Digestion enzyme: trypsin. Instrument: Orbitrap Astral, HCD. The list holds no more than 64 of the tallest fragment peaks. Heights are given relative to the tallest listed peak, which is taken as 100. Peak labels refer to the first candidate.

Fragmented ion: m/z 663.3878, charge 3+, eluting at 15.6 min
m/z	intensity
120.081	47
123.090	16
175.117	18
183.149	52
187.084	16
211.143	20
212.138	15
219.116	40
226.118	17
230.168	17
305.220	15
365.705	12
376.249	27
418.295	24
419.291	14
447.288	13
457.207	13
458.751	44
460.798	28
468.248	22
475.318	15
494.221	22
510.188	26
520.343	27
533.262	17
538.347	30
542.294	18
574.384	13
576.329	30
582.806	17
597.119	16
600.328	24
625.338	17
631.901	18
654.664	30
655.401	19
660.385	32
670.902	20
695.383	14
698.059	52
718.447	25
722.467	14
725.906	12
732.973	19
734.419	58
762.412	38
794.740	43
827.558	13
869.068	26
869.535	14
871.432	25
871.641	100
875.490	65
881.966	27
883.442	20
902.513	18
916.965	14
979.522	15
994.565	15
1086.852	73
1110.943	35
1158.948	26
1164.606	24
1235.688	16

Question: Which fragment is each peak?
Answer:
b5	875.490
immonium F	120.081
b4	762.412
y2	538.347
b3	576.329
b1	376.249
y2-H2O	520.343
y5	869.535
a2	419.291
b2	447.288

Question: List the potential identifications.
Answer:
1. (tmtpro)-AAEWLFPLAFSK(tmtpro) [confident, 99%]

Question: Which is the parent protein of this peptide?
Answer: NAD(+) hydrolase SARM1 (SARM1, Q6SZW1), residues 250 to 261.